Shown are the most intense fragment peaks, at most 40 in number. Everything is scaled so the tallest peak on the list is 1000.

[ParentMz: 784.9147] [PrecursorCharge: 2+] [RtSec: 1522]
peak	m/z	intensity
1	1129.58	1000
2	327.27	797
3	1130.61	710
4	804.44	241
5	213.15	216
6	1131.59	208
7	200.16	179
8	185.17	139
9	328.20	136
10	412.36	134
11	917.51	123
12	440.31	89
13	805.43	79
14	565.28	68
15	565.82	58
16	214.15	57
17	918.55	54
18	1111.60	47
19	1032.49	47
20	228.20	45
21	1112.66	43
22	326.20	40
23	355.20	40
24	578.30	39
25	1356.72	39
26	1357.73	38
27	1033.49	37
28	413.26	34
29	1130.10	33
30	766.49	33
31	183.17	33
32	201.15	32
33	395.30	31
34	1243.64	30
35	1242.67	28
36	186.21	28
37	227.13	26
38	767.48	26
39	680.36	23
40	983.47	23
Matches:
  IVNIPDLPEQSSEK, probability 0.99
Share of listed intensity explained: 63%
Cleavages seen: 7 of 13
Protein match: CARDB domain-containing protein (Nmar_0030, A9A521)
Location: 236-249
What each peak is: 185.17 -> a2; 213.15 -> b2; 327.27 -> b3; 412.36 -> a4; 440.31 -> b4; 565.28 -> y10^2; 578.30 -> y5; 804.44 -> y7; 805.43 -> y7 isotope; 917.51 -> y8; 918.55 -> y8 isotope; 1032.49 -> y9; 1033.49 -> y9 isotope; 1111.60 -> y10-H2O; 1129.58 -> y10; 1242.67 -> y11; 1356.72 -> y12; 1357.73 -> y12 isotope

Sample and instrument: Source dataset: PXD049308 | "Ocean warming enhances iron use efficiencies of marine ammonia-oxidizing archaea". Derived from Nitrosopumilus maritimus SCM1. Experimental condition: strain: SCM1; material: whole cells; medium: trace metal clean medium with 1 mM ammonia. Digestion: trypsin. The instrument was Orbitrap Fusion. Fragments were measured at unit resolution, so match them within 0.5 m/z.